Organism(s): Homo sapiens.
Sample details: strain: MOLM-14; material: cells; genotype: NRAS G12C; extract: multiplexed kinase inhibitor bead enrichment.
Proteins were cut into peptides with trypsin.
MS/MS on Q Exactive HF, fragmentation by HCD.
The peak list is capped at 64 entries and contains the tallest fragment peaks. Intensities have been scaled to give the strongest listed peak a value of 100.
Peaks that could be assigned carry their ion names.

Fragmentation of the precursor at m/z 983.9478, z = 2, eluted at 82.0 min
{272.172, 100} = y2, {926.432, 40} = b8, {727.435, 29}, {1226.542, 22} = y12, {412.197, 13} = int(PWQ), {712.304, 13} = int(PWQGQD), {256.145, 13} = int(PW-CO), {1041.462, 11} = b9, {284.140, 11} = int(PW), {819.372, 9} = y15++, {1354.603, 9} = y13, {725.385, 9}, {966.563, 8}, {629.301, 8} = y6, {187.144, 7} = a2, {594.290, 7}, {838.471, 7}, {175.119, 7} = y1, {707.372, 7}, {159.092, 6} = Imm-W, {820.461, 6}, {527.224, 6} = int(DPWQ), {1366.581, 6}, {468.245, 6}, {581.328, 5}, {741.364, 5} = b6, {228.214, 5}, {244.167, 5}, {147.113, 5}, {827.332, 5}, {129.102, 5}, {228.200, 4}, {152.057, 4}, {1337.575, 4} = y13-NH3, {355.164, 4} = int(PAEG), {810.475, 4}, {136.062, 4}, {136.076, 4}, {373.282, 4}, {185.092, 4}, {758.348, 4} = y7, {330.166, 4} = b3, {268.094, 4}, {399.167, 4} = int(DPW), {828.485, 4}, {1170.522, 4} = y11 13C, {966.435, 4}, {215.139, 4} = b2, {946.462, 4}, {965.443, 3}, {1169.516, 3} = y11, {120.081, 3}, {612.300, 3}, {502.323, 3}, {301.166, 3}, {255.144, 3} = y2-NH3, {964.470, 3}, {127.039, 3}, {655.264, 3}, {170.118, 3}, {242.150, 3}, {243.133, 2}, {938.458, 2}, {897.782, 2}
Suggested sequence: TLDPWQGQDPAEGGQDPR - 99%
PTMs: none | Elemental formula: C83H123N25O31 | Mass error: -0.3 ppm | Share of listed intensity explained: 62% | Bond coverage: 11 of 17 | Protein: PAS domain-containing serine/threonine-protein kinase (PASK, Q96RG2) | Location: 421-438 | Species: Homo sapiens